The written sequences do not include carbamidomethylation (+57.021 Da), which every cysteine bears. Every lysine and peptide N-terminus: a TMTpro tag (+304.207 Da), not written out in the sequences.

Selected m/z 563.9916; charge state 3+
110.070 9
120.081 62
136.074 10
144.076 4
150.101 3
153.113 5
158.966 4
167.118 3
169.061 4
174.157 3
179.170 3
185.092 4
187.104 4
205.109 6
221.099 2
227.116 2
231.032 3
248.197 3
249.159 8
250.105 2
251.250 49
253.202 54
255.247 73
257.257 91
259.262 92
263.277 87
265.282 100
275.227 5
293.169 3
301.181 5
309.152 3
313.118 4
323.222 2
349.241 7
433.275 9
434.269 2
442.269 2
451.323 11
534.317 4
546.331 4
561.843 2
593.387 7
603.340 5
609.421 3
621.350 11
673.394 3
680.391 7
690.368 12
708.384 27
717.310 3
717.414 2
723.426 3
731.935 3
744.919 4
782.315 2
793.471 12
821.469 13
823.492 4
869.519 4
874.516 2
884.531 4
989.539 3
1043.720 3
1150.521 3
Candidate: QTSSIFEAAK
Estimated confidence: 0.99
Competing matches: -
Mods: only the fixed ones; Formula: C63[13C]14H126N14[15N]4O23; Intensity explained: 20%; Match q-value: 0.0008; Order not fixed by the main ion series: F6-E7
Explained peaks: {"120.081": "Imm-F", "433.275": "b1+", "451.323": "y1+", "534.317": "b2+", "593.387": "y3+", "603.340": "b3-H2O+", "621.350": "b3+", "680.391": "a4+", "690.368": "b4-H2O+", "708.384": "b4+", "793.471": "a5+", "821.469": "b5+", "869.519": "y5+"}

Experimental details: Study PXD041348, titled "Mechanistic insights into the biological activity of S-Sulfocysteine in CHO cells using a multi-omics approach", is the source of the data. Sample source (organism): Cricetulus griseus. The proteins had been digested by trypsin. The instrument was timsTOF Pro.